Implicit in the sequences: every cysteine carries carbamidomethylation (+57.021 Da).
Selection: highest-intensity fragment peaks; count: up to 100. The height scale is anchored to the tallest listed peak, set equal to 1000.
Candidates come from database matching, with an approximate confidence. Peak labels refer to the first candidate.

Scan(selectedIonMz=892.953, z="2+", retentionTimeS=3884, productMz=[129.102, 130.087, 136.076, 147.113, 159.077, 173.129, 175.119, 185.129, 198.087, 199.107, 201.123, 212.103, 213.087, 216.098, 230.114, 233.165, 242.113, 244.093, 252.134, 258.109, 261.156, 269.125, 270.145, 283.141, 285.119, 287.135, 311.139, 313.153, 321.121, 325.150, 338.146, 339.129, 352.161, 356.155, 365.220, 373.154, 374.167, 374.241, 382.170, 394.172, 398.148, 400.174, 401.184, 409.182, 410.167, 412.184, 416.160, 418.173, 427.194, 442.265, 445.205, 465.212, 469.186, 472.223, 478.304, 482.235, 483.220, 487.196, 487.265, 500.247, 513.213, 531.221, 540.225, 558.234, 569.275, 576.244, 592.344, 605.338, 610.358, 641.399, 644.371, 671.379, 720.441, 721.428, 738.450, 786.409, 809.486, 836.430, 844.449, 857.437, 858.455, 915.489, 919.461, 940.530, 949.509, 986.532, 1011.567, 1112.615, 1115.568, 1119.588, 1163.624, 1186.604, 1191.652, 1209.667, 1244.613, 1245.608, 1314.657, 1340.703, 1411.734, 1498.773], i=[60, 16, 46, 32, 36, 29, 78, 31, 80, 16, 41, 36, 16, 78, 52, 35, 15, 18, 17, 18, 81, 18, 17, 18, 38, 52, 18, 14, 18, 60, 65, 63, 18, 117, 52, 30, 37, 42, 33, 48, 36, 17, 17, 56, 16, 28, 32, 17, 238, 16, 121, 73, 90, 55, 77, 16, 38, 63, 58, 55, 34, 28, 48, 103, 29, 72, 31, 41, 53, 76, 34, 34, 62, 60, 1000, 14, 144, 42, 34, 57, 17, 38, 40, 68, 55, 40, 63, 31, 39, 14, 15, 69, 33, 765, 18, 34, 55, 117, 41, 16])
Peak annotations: y(1) +K at 147.11 | y(2) +N at 261.16 | y(3) +I at 374.24 | y(6) +PGL at 641.40 | y(7) +P at 738.45 | y(8) +A at 809.49 | y(9) +M at 940.53 | y(10) +A at 1011.57 | y(11) +T at 1112.62 | y(12) +P at 1209.67 | y(12)++ at 605.34 | y(13) +M at 1340.70 | y(14) +A at 1411.73 | y(15) +S at 1498.77 | b(3) +GSA at 216.10 | b(4) +A at 287.14 | b(5) +S at 374.17 | b(6) +A at 445.21 | b(7) +M at 576.24 | y(1)-H2O at 129.10 | y(1)-NH3 at 130.09 | y(7)-NH3 at 721.43 | y(12)-H2O at 1191.65 | b(3)-H2O at 198.09 | b(4)-H2O at 269.13 | b(5)-H2O at 356.16 | b(6)-H2O at 427.19 | b(7)-H2O at 558.23 | internal-SA at 159.08 | internal-PT at 199.11 | internal-SAA-H2O at 212.10 | internal-SAA at 230.11 | internal-PPG at 252.13 | internal-PTA at 270.15 | internal-PPGL at 365.22 | internal-AMPT at 401.18 | internal-PTAMA at 472.22 | internal-PPGLI at 478.30 | internal-PTAMAP at 569.28 | internal-PPGLIN at 592.34
Leading candidate: GSAASAMPTAMAPPGLINK
Reliability: 99%
Chemical formula: C76H129N21O24S2; Matched intensity: 64%; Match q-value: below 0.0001; Measured neutral mass: 1783.891 Da

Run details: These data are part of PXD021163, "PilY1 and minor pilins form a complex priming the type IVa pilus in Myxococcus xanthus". The sample was taken from Myxococcus xanthus DK 1622. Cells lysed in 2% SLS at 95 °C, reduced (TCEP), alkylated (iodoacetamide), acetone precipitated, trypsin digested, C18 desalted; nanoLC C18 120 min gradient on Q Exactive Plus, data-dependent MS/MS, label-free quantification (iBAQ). Cleaved with trypsin.